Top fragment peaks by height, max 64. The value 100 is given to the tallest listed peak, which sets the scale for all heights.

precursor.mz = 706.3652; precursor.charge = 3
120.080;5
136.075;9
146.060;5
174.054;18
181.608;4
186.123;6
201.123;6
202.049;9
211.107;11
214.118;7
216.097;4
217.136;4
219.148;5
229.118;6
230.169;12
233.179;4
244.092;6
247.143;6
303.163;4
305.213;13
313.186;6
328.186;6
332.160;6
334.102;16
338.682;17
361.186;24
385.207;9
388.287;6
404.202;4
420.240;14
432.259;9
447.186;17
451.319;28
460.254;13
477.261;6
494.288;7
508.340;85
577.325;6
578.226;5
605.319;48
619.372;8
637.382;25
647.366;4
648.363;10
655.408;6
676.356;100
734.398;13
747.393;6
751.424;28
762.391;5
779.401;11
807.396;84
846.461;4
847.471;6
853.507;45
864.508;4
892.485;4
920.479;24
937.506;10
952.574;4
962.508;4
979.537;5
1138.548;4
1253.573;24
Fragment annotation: {"y1": 451.319, "y2": 508.340, "y3": 637.382, "y4": 751.424, "y5": 864.508, "y6": 979.537, "b1": 420.240, "b2": 477.261, "b3": 605.319, "b4": 676.356, "b5": 807.396, "b6": 920.479, "b7": 1138.548, "b8": 1253.573, "y3-H2O": 619.372, "y4-NH3": 734.398, "y6-NH3": 962.508, "a3": 577.325, "a4": 648.363, "a5": 779.401, "a6": 892.485, "internal-DL-CO": 201.123, "internal-NE-CO": 216.097, "internal-DL": 229.118, "internal-NE": 244.092, "internal-LW(+31.99)": 332.160, "internal-W(+31.99)D": 334.102, "internal-LW(+31.99)D": 447.186, "internal-MLW(+31.99)D": 578.226, "intact tag": 305.213}
Best hit: (+304.21)-DGQAMLW(+31.99)DLNEGK(+304.21) (confidence 90%)
Mass error: -0.9 ppm
Explained intensity: 67%
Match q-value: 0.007
Protein match: Small ribosomal subunit protein RACK1 (RACK1, P63244)
Protein positions: 213-225
Taxon: Homo sapiens
Stretches of unproven order: none

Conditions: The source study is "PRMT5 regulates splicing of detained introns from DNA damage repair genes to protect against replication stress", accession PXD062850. Sample source (organism): Homo sapiens. Conditions of this sample: material: Merkel cell carcinoma cells. The digestion used trypsin. Measured on Orbitrap Eclipse (HCD).